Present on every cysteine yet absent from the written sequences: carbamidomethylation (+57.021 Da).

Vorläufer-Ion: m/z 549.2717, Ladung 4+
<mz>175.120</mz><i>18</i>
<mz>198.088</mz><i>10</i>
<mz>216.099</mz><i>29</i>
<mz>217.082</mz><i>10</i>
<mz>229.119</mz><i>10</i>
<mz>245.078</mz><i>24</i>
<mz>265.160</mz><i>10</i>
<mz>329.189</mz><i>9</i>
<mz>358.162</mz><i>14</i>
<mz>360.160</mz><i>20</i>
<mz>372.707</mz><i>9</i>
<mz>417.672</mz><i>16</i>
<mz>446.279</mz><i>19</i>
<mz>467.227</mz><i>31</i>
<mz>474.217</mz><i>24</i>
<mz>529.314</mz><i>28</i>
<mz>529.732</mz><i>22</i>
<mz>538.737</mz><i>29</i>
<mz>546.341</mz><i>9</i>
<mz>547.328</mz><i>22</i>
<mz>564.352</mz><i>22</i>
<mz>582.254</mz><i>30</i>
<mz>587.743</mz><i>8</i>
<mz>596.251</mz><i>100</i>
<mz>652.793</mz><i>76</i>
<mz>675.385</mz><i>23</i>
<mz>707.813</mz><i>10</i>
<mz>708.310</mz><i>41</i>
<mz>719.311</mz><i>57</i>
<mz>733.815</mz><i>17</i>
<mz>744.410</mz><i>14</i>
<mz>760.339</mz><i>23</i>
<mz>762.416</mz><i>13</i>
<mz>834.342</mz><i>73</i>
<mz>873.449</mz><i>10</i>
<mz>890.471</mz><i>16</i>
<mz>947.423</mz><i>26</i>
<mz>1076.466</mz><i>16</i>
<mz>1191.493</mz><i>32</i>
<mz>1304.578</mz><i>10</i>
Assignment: KLGFTQSQIDEIDHDYER (99%)
Monoisotopic mass: 2193.0338 Da; Error: +10.9 ppm; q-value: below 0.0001; Source protein: Receptor-interacting serine/threonine-protein kinase 1 (RIPK1, Q13546); Position in protein: 604-621; Observed mass: 2193.058 Da
Fragment matches:
596.251,y9^2
652.793,y10^2
834.342,y6
719.311,y5
708.310,y11-17^2
1191.493,y9
467.227,y3
582.254,y4
538.737,y8^2
216.099,QS internal
529.314,b5-18
947.423,y7
474.217,y7^2
245.078,DE internal
760.339,y12^2
675.385,b6
529.732,y8-18^2
547.328,b5
360.160,y5^2
446.279,b4
175.120,y1
890.471,b8
417.672,y6^2
1076.466,y8
358.162,IDE internal
744.410,b7-18
762.416,b7
229.119,ID internal
707.813,y11-18^2
217.082,DE-28 internal
198.088,QS-18 internal
873.449,b8-17
265.160,b5-18^2
1304.578,y10
329.189,b6-18^2
372.707,b7-18^2
587.743,y9-17^2

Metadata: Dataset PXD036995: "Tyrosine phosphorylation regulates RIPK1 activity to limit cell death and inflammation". The specimen is from Homo sapiens. Proteins were digested with trypsin. Instrument = Orbitrap Fusion; fragmentation = HCD.